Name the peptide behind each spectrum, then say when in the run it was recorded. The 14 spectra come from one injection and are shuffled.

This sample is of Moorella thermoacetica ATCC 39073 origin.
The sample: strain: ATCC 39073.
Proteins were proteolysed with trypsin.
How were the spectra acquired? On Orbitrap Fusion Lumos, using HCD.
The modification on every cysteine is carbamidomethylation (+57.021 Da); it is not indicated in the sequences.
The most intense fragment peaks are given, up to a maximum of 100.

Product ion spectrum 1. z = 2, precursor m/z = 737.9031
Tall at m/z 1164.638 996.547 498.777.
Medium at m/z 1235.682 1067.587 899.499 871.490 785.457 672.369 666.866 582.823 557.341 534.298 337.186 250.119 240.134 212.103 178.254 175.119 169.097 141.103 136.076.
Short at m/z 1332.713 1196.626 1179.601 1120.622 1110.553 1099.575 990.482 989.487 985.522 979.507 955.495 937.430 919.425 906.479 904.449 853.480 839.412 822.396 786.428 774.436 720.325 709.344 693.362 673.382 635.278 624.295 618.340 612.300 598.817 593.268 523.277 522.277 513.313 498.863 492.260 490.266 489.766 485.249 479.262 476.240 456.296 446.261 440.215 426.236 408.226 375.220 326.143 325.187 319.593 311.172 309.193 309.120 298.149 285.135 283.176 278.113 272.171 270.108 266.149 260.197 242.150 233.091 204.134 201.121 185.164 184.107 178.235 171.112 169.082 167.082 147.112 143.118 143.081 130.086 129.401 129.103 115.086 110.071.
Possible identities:
1) AAPAPAPNLDTPAIR: 99%
Peak identities:
a(2)+ 115.086
internal AP-CO 141.103
b(2)+ 143.081
internal AP 169.097
y(1)+ 175.119
internal PN-CO 184.107
internal PN 212.103
b(3)+ 240.134
internal PAP 266.149
a(4)+ 283.176
b(4)+ 311.172
internal PNL 325.187
internal APAP 337.186
b(5)+ 408.226
internal PNLD 440.215
y(4)+ 456.296
b(6)+ 479.262
y(9)-H2O++ 489.766
y(9)-NH3++ 490.266
y(9)++ 498.777
y(10)++ 534.298
y(5)+ 557.341
y(11)++ 582.823
y(12)++ 618.340
y(13)++ 666.866
y(6)+ 672.369
y(7)+ 785.457
y(8)+ 899.499
y(9)+ 996.547
y(10)+ 1067.587
y(11)+ 1164.638
y(12)+ 1235.682
y(13)+ 1332.713
Elution time: 47.1 minutes

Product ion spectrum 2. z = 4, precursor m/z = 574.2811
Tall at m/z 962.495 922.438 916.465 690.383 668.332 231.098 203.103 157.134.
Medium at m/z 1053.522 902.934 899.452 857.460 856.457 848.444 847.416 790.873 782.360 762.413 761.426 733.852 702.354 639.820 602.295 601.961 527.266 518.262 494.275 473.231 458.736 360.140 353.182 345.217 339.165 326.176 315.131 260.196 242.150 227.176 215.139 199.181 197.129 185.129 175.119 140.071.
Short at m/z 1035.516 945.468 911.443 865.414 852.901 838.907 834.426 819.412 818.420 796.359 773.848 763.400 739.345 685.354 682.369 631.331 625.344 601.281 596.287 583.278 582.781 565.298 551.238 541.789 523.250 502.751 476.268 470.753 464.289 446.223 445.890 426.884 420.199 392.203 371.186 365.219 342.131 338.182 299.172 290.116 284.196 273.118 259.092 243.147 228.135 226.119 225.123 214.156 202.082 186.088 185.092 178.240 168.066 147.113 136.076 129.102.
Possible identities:
1) TEEIQLNMGPQHPSTHGVYR: 99%
Peak identities:
immonium Y 136.076
y(1)+ 175.119
internal PS 185.092
a(2)+ 203.103
internal IQ-CO 214.156
internal PQ 226.119
internal LN 228.135
b(2)+ 231.098
internal IQ 242.150
internal EE 259.092
y(2)+ 338.182
b(3)-H2O+ 342.131
b(3)+ 360.140
internal GPQH 420.199
y(11)+++ 426.884
y(12)+++ 445.890
y(12)+++ isotope 446.223
y(8)++ 458.736
y(4)+ 494.275
y(9)-H2O++ 518.262
y(9)++ 527.266
y(10)-NH3++ 582.781
b(5)-H2O+ 583.278
b(5)+ 601.281
y(5)+ 631.331
y(11)++ 639.820
y(12)++ 668.332
y(13)++ 733.852
y(14)-NH3++ 782.360
y(14)++ 790.873
y(7)+ 819.412
y(15)-NH3++ 838.907
y(15)++ 847.416
y(16)-NH3++ 902.934
y(16)++ 911.443
y(8)+ 916.465
y(9)-H2O+ 1035.516
y(9)+ 1053.522
Likely also present: LLGYQDGQVR, 2+, precursor 574.81. Ions: b(2)+ 227.176, b(3)+ 284.196, y(6)+ 702.354, y(7)+ 865.414, y(8)+ 922.438
Elution time: 40.8 minutes

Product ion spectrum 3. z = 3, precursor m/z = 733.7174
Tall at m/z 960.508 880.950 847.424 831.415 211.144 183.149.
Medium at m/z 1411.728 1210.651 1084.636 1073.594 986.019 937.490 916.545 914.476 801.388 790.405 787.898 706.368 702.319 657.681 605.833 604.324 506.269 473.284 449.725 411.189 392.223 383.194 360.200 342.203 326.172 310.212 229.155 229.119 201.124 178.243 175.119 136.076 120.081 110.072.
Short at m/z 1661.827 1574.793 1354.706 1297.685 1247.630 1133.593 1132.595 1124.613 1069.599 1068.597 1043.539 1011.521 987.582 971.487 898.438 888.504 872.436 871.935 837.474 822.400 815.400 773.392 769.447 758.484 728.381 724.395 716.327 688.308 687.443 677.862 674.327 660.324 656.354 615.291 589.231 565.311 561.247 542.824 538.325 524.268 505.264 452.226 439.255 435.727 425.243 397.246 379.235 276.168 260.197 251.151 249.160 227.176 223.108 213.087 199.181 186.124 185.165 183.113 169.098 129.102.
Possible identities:
1) IDPLVSYGGSHLIGWMLANR: 99%
Peak identities:
immonium H 110.072
immonium Y 136.076
y(1)+ 175.119
internal PL-CO 183.149
internal LI-CO 199.181
a(2)+ 201.124
internal PL 211.144
internal DP 213.087
internal LI 227.176
b(2)+ 229.119
internal HL 251.151
internal PLV 310.212
b(3)+ 326.172
y(3)+ 360.200
internal PLVS 397.246
internal DPLV 425.243
b(4)+ 439.255
y(4)+ 473.284
b(5)+ 538.325
y(5)+ 604.324
y(10)++ 605.833
y(18)+++ 657.681
y(12)++ 677.862
y(13)++ 706.368
y(14)++ 787.898
y(6)+ 790.405
y(15)++ 831.415
y(7)+ 847.424
y(16)-NH3++ 872.436
y(16)++ 880.950
y(17)++ 937.490
y(8)+ 960.508
b(10)-H2O+ 971.487
y(18)++ 986.019
y(19)++ 1043.539
y(9)+ 1073.594
y(10)+ 1210.651
y(11)+ 1297.685
y(12)+ 1354.706
y(13)+ 1411.728
y(14)+ 1574.793
y(15)+ 1661.827
Elution time: 105.2 minutes

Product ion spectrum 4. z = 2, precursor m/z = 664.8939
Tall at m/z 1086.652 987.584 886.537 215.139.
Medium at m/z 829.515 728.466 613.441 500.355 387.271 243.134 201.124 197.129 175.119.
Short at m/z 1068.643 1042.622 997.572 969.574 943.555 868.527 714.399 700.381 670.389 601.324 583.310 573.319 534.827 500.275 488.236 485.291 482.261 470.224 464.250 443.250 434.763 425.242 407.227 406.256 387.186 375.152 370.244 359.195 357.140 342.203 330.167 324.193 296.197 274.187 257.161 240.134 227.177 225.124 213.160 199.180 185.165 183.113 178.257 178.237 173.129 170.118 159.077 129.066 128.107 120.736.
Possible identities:
1) EIVTGTDLIIVR: 99%
Peak identities:
internal TG 159.077
internal VT-CO 173.129
y(1)+ 175.119
internal VT-H2O 183.113
internal IV-CO 185.165
internal LI-CO 199.180
internal VT 201.124
internal IV 213.160
a(2)+ 215.139
b(2)-H2O+ 225.124
internal LI 227.177
b(2)+ 243.134
y(2)-NH3+ 257.161
y(2)+ 274.187
b(3)-H2O+ 324.193
internal TDL 330.167
b(3)+ 342.203
internal VTGT 359.195
y(3)-NH3+ 370.244
internal TGTD 375.152
internal GTDL 387.186
y(3)+ 387.271
y(7)-H2O++ 406.256
b(4)-H2O+ 425.242
y(8)-H2O++ 434.763
b(4)+ 443.250
b(5)-H2O+ 482.261
y(9)-H2O++ 485.291
b(5)+ 500.275
y(4)+ 500.355
y(10)-H2O++ 534.827
b(6)-H2O+ 583.310
b(6)+ 601.324
y(5)+ 613.441
y(6)+ 728.466
y(7)+ 829.515
y(8)-H2O+ 868.527
y(8)+ 886.537
y(9)-H2O+ 969.574
y(9)+ 987.584
y(10)-H2O+ 1068.643
y(10)+ 1086.652
Elution time: 77.2 minutes

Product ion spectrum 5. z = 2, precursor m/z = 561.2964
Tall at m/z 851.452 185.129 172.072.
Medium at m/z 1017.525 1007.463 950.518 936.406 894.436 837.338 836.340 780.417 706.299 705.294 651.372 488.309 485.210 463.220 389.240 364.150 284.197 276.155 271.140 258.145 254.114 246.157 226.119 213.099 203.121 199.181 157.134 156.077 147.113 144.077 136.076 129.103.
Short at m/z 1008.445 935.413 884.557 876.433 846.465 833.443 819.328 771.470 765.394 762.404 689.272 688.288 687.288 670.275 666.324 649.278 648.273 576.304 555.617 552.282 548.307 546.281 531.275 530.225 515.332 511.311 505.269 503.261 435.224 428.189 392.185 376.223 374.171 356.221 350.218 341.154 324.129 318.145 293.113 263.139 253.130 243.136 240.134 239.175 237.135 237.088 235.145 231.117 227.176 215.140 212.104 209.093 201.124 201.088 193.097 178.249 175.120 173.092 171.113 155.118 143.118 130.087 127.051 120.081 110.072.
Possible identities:
1) NGVAEYVIEK: 99%
Peak identities:
y(1)-H2O+ 129.103
y(1)-NH3+ 130.087
immonium Y 136.076
a(2)+ 144.077
y(1)+ 147.113
b(2)+ 172.072
b(3)-H2O+ 253.130
b(3)-NH3+ 254.114
y(2)-H2O+ 258.145
b(3)+ 271.140
y(2)+ 276.155
internal AEY 364.150
internal EYV-H2O 374.171
internal YVI 376.223
y(3)+ 389.240
internal EYV 392.185
internal VAEY 463.220
y(4)+ 488.309
internal EYVI 505.269
y(5)+ 651.372
y(6)-H2O+ 762.404
y(6)+ 780.417
y(7)-H2O+ 833.443
y(7)+ 851.452
y(8)+ 950.518
Elution time: 42.5 minutes

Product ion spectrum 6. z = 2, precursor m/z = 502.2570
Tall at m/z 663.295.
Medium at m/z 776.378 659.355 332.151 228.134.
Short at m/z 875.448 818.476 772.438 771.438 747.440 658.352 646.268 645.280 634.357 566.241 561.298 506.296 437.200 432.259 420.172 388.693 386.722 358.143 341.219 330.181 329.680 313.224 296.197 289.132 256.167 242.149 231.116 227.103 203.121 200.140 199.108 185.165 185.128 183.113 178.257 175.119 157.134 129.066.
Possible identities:
1) GAVLPEMMR: 99%
Peak identities:
b(2)+ 129.066
y(1)+ 175.119
internal PE-CO 199.108
a(3)+ 200.140
internal PE 227.103
b(3)+ 228.134
y(2)-NH3+ 289.132
a(4)+ 313.224
y(5)++ 332.151
b(4)+ 341.219
internal PEM 358.143
y(6)++ 388.693
y(3)-NH3+ 420.172
y(3)+ 437.200
y(4)+ 566.241
y(5)-H2O+ 645.280
y(5)-NH3+ 646.268
y(5)+ 663.295
y(6)+ 776.378
y(7)+ 875.448
Likely also present: ALALGAPYVK, 2+, precursor 501.80. Ions: b(2)+ 185.128, b(3)+ 256.167, y(4)+ 506.296, y(6)+ 634.357, y(7)+ 747.440, y(8)+ 818.476
Elution time: 53.6 minutes

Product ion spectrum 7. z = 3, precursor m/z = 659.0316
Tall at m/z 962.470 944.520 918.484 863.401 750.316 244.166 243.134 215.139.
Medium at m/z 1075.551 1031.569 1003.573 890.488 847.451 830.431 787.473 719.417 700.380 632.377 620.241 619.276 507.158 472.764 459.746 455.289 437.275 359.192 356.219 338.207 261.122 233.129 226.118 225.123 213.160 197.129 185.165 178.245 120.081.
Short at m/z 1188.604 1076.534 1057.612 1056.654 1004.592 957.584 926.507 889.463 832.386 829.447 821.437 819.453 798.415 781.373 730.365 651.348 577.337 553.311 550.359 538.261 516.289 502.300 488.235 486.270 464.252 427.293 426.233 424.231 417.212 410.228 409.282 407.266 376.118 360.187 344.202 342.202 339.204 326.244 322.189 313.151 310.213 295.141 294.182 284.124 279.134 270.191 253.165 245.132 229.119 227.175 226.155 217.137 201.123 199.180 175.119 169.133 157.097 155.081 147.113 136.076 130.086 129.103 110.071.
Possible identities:
1) LRPGEFFALPQSPQLFK: 99%
Peak identities:
immonium F 120.081
y(1)-H2O+ 129.103
y(1)-NH3+ 130.086
y(1)+ 147.113
b(3)-H2O++ 175.119
b(2)-NH3+ 253.165
b(2)+ 270.191
internal PGE 284.124
y(2)+ 294.182
internal PQS-H2O 295.141
internal PQS 313.151
internal LPQ 339.204
y(3)+ 407.266
b(7)++ 424.231
internal LPQS 426.233
b(8)++ 459.746
y(8)-NH3++ 464.252
y(8)++ 472.764
internal PQLF 486.270
b(9)++ 516.289
internal PQSPQ 538.261
b(5)+ 553.311
y(5)+ 632.377
internal PQSPQL 651.348
b(6)+ 700.380
y(6)+ 719.417
a(7)+ 819.453
b(7)-H2O+ 829.447
b(7)-NH3+ 830.431
b(7)+ 847.451
a(8)+ 890.488
b(8)+ 918.484
y(8)-H2O+ 926.507
y(8)+ 944.520
a(9)+ 1003.573
b(9)+ 1031.569
y(9)+ 1057.612
Likely also present: ELLVLMMEDPK, 2+, precursor 659.34. Ions: b(2)+ 243.134, y(2)+ 244.166, b(3)+ 356.219, y(3)+ 359.192, b(4)+ 455.289, y(4)+ 488.235, y(5)+ 619.276, y(6)+ 750.316, y(7)+ 863.401, y(8)+ 962.470, y(9)+ 1075.551
Elution time: 94.7 minutes

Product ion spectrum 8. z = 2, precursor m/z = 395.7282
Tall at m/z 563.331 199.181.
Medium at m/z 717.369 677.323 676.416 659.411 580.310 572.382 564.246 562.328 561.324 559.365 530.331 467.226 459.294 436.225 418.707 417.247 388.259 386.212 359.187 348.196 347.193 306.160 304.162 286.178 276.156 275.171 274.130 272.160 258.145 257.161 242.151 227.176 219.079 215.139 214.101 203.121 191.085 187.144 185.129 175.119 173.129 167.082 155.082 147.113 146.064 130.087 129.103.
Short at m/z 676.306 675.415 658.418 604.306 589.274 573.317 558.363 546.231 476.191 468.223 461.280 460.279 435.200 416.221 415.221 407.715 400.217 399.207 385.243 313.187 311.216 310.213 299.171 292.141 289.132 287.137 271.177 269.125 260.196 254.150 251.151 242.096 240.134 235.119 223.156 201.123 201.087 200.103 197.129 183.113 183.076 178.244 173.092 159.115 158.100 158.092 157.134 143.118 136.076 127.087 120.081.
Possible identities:
1) MSIALQK: 99%
Peak identities:
y(1)-H2O+ 129.103
y(1)-NH3+ 130.087
y(1)+ 147.113
a(2)+ 191.085
b(2)+ 219.079
y(2)-H2O+ 257.161
y(2)-NH3+ 258.145
y(2)+ 275.171
y(3)+ 388.259
y(4)+ 459.294
y(5)+ 572.382
y(6)+ 659.411
Elution time: 29.5 minutes

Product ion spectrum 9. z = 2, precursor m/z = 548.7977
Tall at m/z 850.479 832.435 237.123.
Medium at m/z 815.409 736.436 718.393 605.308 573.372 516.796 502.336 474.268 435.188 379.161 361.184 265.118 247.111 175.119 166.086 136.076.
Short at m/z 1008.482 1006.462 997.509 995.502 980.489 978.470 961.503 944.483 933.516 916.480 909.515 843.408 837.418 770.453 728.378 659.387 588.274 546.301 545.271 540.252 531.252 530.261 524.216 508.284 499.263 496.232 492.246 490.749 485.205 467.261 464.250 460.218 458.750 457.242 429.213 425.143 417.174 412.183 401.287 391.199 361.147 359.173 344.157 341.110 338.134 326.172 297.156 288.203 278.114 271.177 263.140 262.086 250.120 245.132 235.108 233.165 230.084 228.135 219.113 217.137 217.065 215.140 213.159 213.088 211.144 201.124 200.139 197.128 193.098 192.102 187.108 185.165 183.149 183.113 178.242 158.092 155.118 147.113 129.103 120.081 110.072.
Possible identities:
1) VM[+15.9949]NYATLLR: 99%
Peak identities:
immonium Y 136.076
y(1)-NH3+ 158.092
y(1)+ 175.119
b(2)-CH4SO+ 183.113
b(2)+ 247.111
y(2)-NH3+ 271.177
y(2)+ 288.203
b(3)-CH4SO+ 297.156
y(3)+ 401.287
b(4)-CH4SO+ 460.218
y(8)-CH4SO++ 467.261
y(8)-NH3++ 490.749
y(8)++ 499.263
y(4)+ 502.336
precursor-CH4SO++ 516.796
b(4)+ 524.216
y(5)+ 573.372
y(6)+ 736.436
y(7)+ 850.479
y(8)-CH4SO+ 933.516
y(8)-NH3+ 980.489
y(8)+ 997.509
Likely also present: TYNLMIGER, 2+, precursor 548.78. Ions: b(2)+ 265.118, y(3)+ 361.184, b(3)+ 379.161, y(4)+ 474.268, b(4)+ 492.246, y(5)+ 605.308, y(6)+ 718.393, y(7)+ 832.435, y(8)+ 995.502
Elution time: 53.3 minutes

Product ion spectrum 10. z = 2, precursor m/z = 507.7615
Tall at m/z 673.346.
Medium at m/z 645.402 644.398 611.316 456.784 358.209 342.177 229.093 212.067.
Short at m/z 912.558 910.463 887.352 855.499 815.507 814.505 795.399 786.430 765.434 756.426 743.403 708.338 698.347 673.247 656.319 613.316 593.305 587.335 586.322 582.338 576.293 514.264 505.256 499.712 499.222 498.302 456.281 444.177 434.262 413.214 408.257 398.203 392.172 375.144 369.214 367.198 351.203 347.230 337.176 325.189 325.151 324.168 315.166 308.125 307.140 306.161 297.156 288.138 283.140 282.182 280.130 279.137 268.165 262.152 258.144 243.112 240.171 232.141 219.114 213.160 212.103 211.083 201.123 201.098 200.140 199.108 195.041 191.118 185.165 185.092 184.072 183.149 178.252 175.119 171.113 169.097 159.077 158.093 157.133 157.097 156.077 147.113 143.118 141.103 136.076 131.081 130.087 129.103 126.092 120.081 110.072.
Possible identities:
1) NNLPAICGR: 99%
Peak identities:
internal PA-CO 141.103
y(1)-NH3+ 158.093
internal PA 169.097
y(1)+ 175.119
a(2)+ 201.098
b(2)-H2O+ 211.083
b(2)-NH3+ 212.067
b(2)+ 229.093
y(2)+ 232.141
internal LPA 282.182
b(3)-H2O+ 324.168
b(3)-NH3+ 325.151
internal NLP 325.189
y(6)++ 337.176
b(3)+ 342.177
y(3)-NH3+ 375.144
y(3)+ 392.172
y(4)+ 505.256
y(5)+ 576.293
y(6)-NH3+ 656.319
y(6)+ 673.346
y(7)+ 786.430
Elution time: 31.3 minutes

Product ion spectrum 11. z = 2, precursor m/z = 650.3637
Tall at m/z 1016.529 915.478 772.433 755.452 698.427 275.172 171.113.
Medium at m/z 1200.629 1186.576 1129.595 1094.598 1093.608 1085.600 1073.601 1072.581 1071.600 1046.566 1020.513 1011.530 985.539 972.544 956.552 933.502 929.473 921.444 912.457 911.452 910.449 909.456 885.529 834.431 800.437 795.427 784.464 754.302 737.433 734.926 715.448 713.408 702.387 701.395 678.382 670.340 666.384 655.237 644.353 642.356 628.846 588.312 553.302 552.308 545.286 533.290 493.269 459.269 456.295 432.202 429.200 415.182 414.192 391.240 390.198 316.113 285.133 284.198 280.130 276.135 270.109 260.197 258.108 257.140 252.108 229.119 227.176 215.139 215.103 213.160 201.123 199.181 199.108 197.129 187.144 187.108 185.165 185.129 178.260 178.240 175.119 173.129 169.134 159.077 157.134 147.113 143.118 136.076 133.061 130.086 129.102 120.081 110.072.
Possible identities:
1) VAITCGPPIMIK: 99%
Peak identities:
y(1)-H2O+ 129.102
y(1)-NH3+ 130.086
a(2)+ 143.118
y(1)+ 147.113
b(2)+ 171.113
y(2)+ 260.197
b(3)+ 284.198
y(3)+ 391.240
y(6)+ 698.427
y(7)+ 755.452
y(8)+ 915.478
y(9)+ 1016.529
Likely also present: VDEALAIEAAAAR, 2+, precursor 650.35. Ions: y(1)+ 175.119, b(2)+ 215.103, b(4)+ 415.182, y(5)+ 459.269, y(6)+ 588.312, y(7)+ 701.395, y(8)+ 772.433, y(10)+ 956.552, y(11)+ 1085.600, y(12)+ 1200.629
Elution time: 64.1 minutes

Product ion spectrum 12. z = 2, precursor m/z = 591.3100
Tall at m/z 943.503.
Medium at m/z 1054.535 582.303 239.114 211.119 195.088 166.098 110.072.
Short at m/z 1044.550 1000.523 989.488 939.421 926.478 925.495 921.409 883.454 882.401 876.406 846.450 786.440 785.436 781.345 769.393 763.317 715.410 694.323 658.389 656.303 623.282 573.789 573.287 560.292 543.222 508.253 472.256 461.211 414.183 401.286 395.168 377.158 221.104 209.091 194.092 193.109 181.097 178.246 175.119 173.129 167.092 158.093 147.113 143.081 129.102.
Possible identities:
1) HTPMGQEILR: 99%
Peak identities:
immonium H 110.072
y(1)-NH3+ 158.093
y(1)+ 175.119
a(2)+ 211.119
b(2)-H2O+ 221.104
b(2)+ 239.114
y(3)+ 401.286
internal PMGQ 414.183
y(8)++ 472.256
internal PMGQE 543.222
precursor-H2O++ 582.303
internal PMGQEI 656.303
y(5)+ 658.389
y(6)+ 715.410
b(7)-H2O+ 763.317
y(7)+ 846.450
b(8)-H2O+ 876.406
y(8)-H2O+ 925.495
y(8)-NH3+ 926.478
y(8)+ 943.503
b(9)-H2O+ 989.488
y(9)+ 1044.550
Elution time: 25.1 minutes

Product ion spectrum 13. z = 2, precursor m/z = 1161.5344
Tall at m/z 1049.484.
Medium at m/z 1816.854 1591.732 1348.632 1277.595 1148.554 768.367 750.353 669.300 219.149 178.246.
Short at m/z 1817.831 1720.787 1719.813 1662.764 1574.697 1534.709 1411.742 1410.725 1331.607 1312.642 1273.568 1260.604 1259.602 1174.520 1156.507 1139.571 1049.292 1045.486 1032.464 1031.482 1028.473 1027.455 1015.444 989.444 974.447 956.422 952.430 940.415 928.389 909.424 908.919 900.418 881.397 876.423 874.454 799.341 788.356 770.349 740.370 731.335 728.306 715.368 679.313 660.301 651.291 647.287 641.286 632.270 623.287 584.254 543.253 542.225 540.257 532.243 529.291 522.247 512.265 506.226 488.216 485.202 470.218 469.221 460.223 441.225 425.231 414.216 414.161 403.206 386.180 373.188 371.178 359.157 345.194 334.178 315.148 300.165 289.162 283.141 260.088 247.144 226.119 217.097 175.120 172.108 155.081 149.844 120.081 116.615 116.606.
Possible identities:
1) FVSGDPGAGWAEVPAMAFENNR: 99%
Peak identities:
immonium F 120.081
internal PG 155.081
y(1)+ 175.120
a(2)+ 219.149
internal PGA 226.119
b(2)+ 247.144
internal SGD 260.088
internal PGAG 283.141
y(2)+ 289.162
internal AGW 315.148
b(3)+ 334.178
internal VSGD 359.157
internal PAMA 371.178
b(4)-H2O+ 373.188
y(3)-NH3+ 386.180
y(3)+ 403.206
internal PGAGW 469.221
b(5)-H2O+ 488.216
b(5)+ 506.226
y(4)+ 532.243
internal PGAGWA 540.257
internal PAMAFE 647.287
b(7)+ 660.301
y(5)+ 679.313
b(8)+ 731.335
y(6)+ 750.353
b(9)-H2O+ 770.349
b(9)+ 788.356
y(7)+ 881.397
y(17)-NH3++ 900.418
y(17)++ 908.919
y(17)++ isotope 909.424
y(8)+ 952.430
b(10)-H2O+ 956.422
b(10)+ 974.447
b(11)-H2O+ 1027.455
y(9)-H2O+ 1031.482
y(9)-NH3+ 1032.464
b(11)+ 1045.486
y(9)+ 1049.484
y(10)+ 1148.554
b(12)-H2O+ 1156.507
b(12)+ 1174.520
y(11)-H2O+ 1259.602
y(11)-H2O+ isotope 1260.604
b(13)+ 1273.568
y(11)+ 1277.595
y(12)-NH3+ 1331.607
y(12)+ 1348.632
y(13)+ 1534.709
y(14)-NH3+ 1574.697
y(14)+ 1591.732
y(15)+ 1662.764
y(16)+ 1719.813
y(17)+ 1816.854
Elution time: 101.9 minutes

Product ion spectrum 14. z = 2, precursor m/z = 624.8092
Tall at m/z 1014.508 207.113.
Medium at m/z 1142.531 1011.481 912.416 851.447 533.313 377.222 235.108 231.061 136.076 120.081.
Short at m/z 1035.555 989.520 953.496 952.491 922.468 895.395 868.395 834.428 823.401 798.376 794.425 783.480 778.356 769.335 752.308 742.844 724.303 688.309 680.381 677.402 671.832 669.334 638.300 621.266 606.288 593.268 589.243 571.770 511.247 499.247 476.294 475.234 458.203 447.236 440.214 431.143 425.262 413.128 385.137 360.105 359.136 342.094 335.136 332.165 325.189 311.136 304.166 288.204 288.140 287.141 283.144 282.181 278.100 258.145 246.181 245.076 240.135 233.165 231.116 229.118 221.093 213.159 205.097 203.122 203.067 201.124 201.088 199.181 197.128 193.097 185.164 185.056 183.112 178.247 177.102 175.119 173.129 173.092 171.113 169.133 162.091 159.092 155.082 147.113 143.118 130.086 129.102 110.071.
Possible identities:
1) SFYGNFGVMVK: 99%
Peak identities:
immonium F 120.081
y(1)-H2O+ 129.102
y(1)-NH3+ 130.086
immonium Y 136.076
y(1)+ 147.113
internal FG-CO 177.102
internal YG-CO 193.097
internal VM-CO 203.122
internal FG 205.097
a(2)+ 207.113
internal YG 221.093
internal VM 231.116
b(2)+ 235.108
y(2)+ 246.181
internal GVM 288.140
internal FGV 304.166
internal YGN 335.136
y(3)+ 377.222
y(4)+ 476.294
y(9)-NH3++ 499.247
y(5)+ 533.313
y(6)+ 680.381
y(7)+ 794.425
y(8)+ 851.447
y(9)+ 1014.508
Likely also present: DDEAVSIMVNEEDHLR, 3+, precursor 624.62. Ions: y(1)+ 175.119, b(2)+ 231.061, y(2)+ 288.204, b(3)+ 360.105, y(3)+ 425.262, b(4)+ 431.143, y(5)+ 669.334, y(6)+ 798.376, y(7)+ 912.416, y(8)+ 1011.481, y(9)+ 1142.531
Elution time: 78.2 minutes